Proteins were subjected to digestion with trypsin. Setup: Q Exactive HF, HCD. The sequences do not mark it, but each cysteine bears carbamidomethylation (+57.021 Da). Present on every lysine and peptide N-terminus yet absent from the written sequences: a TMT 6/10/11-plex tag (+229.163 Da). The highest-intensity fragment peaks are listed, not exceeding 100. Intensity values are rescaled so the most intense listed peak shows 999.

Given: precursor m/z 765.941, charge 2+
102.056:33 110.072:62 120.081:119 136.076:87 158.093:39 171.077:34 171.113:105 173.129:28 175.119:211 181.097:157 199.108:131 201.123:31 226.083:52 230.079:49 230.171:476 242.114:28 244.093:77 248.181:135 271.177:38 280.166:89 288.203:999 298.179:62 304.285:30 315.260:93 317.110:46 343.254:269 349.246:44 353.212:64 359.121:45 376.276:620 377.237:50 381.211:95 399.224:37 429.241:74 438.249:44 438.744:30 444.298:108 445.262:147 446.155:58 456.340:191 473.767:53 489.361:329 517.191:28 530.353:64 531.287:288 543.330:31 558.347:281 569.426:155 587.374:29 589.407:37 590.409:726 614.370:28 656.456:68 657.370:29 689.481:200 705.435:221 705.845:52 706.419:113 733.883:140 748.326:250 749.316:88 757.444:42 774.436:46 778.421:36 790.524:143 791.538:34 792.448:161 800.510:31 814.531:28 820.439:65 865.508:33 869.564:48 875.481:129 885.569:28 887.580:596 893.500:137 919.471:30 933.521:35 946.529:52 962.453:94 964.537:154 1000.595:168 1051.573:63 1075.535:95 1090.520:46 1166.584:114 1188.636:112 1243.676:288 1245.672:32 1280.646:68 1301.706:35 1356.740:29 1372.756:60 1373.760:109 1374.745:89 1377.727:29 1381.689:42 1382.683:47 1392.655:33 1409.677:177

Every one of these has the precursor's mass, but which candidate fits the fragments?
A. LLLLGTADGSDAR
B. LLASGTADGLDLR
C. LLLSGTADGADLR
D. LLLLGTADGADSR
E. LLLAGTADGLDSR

Choice C (LLLSGTADGADLR).

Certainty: very strong
Peaks accounted for:
y1-NH3+ 158.093
y1+ 175.119
tag ion 230.171
int. ADG 244.093
y2-NH3+ 271.177
y2+ 288.203
a1+ 315.260
b1+ 343.254
int. DGAD 359.121
b2+ 456.340
y5+ 531.287
b3+ 569.426
b4+ 656.456
b6+ 814.531
b7+ 885.569
y10+ 962.453
b8+ 1000.595
y11+ 1075.535
y12+ 1188.636
b11+ 1243.676
b12+ 1356.740